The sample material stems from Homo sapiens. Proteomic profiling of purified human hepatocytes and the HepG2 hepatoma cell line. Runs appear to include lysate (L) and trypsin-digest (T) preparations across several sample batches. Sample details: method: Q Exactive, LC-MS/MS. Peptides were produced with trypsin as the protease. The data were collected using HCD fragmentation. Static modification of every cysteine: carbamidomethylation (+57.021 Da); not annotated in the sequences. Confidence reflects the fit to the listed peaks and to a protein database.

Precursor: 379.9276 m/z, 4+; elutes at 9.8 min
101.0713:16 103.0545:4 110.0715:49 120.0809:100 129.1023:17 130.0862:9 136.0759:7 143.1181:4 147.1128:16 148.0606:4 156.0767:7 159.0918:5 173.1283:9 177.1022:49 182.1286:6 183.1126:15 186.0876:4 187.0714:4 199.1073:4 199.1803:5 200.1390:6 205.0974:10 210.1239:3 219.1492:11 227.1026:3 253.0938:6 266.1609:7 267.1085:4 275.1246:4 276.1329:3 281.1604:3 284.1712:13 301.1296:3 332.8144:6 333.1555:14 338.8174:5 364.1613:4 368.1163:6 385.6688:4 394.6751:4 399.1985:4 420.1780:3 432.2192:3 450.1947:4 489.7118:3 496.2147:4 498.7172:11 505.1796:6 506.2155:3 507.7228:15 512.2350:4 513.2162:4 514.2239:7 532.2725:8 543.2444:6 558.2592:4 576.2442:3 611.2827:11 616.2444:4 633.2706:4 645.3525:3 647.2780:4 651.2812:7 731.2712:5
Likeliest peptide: GFQVAPEHHN(+0.98)DHK (99%)
Calculated mass: 1515.6855 Da
Precursor mass error: -2.8 ppm
Explained intensity: 72%
Bonds covered: 10 of 12
Protein's organism: Homo sapiens
Neutral mass: 1515.681 Da
Stretches of unproven order: G1-F2, P6-E7
Fragment assignments:
147.1128	y1
284.1712	y2
399.1985	y3
514.2239	y4
651.2812	y5
394.6751	y6²⁺
507.7228	y8²⁺
338.8174	y8³⁺
543.2444	y9²⁺
205.0974	b2
333.1555	b3
432.2192	b4
129.1023	y1-H2O
130.0862	y1-NH3
266.1609	y2-H2O
496.2147	y4-H2O
633.2706	y5-H2O
385.6688	y6-H2O²⁺
450.1947	y7-H2O²⁺
498.7172	y8-H2O²⁺
177.1022	a2
199.1073	internal PE-CO
227.1026	internal PE
253.0938	internal HN(+0.98)
267.1085	internal EH
275.1246	internal HH
276.1329	internal FQ
364.1613	internal PEH
505.1796	internal HHN(+0.98)D
616.2444	internal PEHHN(+0.98)
731.2712	internal PEHHN(+0.98)D
101.0713	imm Q
110.0715	imm H
120.0809	imm F